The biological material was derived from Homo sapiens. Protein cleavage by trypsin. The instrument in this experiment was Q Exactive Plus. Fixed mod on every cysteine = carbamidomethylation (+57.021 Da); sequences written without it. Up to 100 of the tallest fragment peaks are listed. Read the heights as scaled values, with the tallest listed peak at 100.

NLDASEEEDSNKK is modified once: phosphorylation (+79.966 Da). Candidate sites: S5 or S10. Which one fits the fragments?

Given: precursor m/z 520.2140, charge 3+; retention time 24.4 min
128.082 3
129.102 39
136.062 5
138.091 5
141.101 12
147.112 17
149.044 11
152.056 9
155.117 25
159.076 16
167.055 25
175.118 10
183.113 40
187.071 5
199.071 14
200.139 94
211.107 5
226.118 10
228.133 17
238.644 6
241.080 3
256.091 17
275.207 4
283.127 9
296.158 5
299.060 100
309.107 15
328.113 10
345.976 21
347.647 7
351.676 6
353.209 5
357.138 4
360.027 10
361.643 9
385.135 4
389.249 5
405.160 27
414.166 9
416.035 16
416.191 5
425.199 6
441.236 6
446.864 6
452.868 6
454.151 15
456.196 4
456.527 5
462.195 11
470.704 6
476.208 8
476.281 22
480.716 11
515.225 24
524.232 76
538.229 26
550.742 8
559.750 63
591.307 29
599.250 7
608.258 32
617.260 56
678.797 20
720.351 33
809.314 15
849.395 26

The modification must be on S5, not on S10, to fit y5 at 591.307, y6 at 720.351 and y7 at 849.395. NLDAS[Phospho]EEEDSNKK, modified at S5.

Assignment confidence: confident, 99%
Identified fragments: 147.112 (y1) | 275.207 (y2) | 389.249 (y3) | 476.281 (y4) | 238.644 (y4 2+) | 591.307 (y5) | 296.158 (y5 2+) | 720.351 (y6) | 849.395 (y7) | 425.199 (y7 2+) | 228.133 (b2) | 129.102 (y1-H2O) | 351.676 (y6-H2O 2+) | 416.191 (y7-H2O 2+) | 480.716 (y8-H2O 2+) | 524.232 (y9-H3PO4 2+) | 559.750 (y10-H3PO4 2+) | 617.260 (y11-H3PO4 2+) | 211.107 (b2-NH3) | 200.139 (a2) | 159.076 (int(DA-CO)) | 187.071 (int(DA))